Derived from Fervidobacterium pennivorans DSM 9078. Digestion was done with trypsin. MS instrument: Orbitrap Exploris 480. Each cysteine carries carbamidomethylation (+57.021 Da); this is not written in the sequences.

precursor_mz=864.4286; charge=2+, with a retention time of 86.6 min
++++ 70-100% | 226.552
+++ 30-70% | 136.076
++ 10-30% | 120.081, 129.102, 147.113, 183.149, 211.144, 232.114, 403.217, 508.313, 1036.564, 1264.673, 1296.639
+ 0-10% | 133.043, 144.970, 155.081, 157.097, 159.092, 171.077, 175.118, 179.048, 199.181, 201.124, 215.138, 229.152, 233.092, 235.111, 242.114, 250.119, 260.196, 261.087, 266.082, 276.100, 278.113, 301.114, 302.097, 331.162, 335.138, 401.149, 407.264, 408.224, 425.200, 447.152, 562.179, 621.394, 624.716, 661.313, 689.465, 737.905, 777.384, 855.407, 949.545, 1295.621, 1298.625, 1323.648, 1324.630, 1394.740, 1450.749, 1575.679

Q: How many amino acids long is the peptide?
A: Residues: 15.

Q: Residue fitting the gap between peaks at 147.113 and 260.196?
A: With a residue mass of 113.084, leucine or isoleucine (L/I) matches the gap of 113.083.

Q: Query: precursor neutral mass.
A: In daltons, 1726.843, from (m/z − 1.00728) × 2.

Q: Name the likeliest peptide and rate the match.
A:
#1 YNGEDISQEAITFLK	0.99

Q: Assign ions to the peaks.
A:
m/z 120.08: immonium F
m/z 129.10: y1-H2O
m/z 136.08: immonium Y
m/z 147.11: y1
m/z 250.12: a2
m/z 260.20: y2
m/z 261.09: b2-NH3
m/z 278.11: b2
m/z 301.11: NGE internal
m/z 302.10: GED internal
m/z 335.14: b3
m/z 407.26: y3
m/z 447.15: b4-NH3
m/z 508.31: y4
m/z 562.18: b5-NH3
m/z 621.39: y5
m/z 1036.56: y9
m/z 1264.67: y11
m/z 1450.75: y13

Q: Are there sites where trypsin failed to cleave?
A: No.